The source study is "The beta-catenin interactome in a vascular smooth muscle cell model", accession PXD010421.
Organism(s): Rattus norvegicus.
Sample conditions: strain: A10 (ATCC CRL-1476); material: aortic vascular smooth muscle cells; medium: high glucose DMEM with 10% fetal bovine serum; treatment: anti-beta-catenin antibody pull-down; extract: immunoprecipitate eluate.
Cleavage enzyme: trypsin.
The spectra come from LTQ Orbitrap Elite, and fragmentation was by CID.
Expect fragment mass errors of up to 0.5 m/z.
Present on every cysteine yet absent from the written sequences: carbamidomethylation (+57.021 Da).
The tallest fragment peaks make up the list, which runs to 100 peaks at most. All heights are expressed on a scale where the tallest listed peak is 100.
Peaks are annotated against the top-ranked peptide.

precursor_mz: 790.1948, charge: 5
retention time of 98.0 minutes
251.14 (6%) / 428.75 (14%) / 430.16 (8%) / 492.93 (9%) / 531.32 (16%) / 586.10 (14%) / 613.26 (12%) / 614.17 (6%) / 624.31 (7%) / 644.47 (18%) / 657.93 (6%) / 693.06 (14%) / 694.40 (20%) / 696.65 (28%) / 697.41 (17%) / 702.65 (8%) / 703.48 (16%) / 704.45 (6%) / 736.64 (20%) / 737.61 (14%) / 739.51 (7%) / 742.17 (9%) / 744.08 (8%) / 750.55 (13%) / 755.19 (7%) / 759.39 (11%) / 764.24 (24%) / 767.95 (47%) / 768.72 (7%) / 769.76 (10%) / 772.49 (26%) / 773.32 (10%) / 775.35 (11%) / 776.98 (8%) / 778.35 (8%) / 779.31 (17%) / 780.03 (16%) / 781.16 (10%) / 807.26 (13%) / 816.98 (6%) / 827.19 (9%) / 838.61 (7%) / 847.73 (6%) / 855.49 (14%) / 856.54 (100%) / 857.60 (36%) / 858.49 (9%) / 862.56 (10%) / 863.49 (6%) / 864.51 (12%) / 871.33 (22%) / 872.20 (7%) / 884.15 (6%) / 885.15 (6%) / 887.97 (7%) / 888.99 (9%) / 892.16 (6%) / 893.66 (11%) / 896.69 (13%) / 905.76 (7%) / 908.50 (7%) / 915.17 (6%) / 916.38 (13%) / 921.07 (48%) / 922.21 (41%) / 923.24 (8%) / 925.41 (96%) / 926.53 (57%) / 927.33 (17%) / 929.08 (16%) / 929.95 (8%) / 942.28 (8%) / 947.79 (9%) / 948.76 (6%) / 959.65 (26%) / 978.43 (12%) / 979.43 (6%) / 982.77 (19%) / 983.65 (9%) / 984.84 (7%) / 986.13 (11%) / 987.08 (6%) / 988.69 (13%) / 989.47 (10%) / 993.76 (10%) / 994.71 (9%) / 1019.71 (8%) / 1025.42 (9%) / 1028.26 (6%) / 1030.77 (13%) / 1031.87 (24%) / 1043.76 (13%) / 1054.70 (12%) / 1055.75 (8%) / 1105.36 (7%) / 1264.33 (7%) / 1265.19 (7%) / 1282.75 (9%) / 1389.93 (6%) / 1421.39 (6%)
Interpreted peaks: no assignments
ID: no reliable match
Measured neutral mass: 3945.938 Da